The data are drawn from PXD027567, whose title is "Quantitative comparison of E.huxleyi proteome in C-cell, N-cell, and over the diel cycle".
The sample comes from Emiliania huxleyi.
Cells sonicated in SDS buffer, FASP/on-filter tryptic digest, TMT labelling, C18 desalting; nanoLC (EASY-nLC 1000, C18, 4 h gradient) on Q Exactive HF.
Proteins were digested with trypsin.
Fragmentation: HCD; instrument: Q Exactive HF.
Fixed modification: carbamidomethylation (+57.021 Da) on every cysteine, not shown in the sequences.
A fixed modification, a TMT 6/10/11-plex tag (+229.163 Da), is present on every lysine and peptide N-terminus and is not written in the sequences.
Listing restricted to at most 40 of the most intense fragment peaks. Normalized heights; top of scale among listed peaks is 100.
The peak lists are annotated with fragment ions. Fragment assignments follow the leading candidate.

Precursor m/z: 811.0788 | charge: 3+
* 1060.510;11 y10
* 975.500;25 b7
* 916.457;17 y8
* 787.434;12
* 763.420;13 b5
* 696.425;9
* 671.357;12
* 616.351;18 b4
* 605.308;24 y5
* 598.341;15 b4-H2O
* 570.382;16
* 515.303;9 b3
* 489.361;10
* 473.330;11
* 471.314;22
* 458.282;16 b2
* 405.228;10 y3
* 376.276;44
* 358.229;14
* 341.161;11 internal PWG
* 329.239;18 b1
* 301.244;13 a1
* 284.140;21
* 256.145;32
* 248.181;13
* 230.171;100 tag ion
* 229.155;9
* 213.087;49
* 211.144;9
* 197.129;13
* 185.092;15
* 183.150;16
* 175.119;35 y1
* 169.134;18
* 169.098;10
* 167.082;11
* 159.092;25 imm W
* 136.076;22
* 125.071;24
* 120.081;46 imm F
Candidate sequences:
#1 VEGTFPDLPWGSPVDAEMVR: very high
Formula: C107[13C]4H168N25[15N]O33S
Calculated monoisotopic mass: 2430.2092 Da
Residues whose order the peaks leave open: P6-D7, L8-W10, G11-S12, P13-D15, A16-E17, M18-V19